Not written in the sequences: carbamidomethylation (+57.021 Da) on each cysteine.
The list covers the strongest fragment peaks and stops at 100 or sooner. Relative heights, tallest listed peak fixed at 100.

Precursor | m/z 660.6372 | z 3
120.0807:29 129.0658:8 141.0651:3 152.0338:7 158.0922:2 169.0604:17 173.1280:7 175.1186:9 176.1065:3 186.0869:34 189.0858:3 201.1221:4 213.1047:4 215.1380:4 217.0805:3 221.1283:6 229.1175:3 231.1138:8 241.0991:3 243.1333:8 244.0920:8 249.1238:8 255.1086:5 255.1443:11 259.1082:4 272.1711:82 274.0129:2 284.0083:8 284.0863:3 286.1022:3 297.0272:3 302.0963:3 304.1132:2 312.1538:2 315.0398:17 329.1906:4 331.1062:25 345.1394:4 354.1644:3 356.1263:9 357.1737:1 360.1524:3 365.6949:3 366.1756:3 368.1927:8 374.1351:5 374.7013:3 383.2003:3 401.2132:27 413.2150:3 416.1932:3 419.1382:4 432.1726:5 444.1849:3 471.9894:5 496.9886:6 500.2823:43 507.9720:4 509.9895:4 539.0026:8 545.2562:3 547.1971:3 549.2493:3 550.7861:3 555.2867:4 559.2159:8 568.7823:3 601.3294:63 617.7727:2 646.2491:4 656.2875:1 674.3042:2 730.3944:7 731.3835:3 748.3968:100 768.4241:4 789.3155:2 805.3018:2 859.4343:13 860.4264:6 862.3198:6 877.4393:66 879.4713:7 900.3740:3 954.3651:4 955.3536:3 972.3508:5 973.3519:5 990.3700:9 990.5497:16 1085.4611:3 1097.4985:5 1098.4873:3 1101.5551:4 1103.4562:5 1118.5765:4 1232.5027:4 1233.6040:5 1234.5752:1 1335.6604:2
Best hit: [+42.0106]-QCLDSTDQLEFTVEPR
Confidence: very strong
Calculated mass: 1978.8942 Da | Error: -2.2 ppm | Intensity explained: 70% | Bond coverage: 14 of 15 | Source protein: Reticulon-2 (RTN2, O75298) | Protein positions: 254-269 | Organism: Homo sapiens | Stretches of unproven order: Q1-C2
Assigned peaks: y6 (748.3968); y2 (272.1711); y7 (877.4393); y5 (601.3294); y4 (500.2823); immonium F (120.0807); y3 (401.2132); b2 (331.1062); y7-H2O (859.4343); y2-NH3 (255.1443); b8 (990.3700); y1 (175.1186); internal DQ (244.0920); internal FT-H2O (231.1138); internal FT (249.1238); internal LE (243.1333); b4 (559.2159); internal TV-CO (173.1280); y6-H2O (730.3944); internal FT-CO (221.1283); b7 (862.3198); b8-NH3 (973.3519); b9 (1103.4562); y10 (1233.6040); internal STDQ (432.1726); y9 (1118.5765); internal TV (201.1221); internal LE-CO (215.1380); b10 (1232.5027); internal TDQ (345.1394); y9-NH3 (1101.5551); internal DSTD (419.1382); b5 (646.2491); internal TD (217.0805); y3-H2O (383.2003); b3 (444.1849); y6-H2O++ (365.6949); y6++ (374.7013); a3 (416.1932); y9-H2O++ (550.7861); b9-H2O (1085.4611); internal DST-H2O (286.1022); internal ST (189.0858); internal LD (229.1175); internal DST (304.1132); y1-NH3 (158.0922); internal DQL (357.1737)

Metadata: The sample was sourced from Homo sapiens. Frag. method: HCD.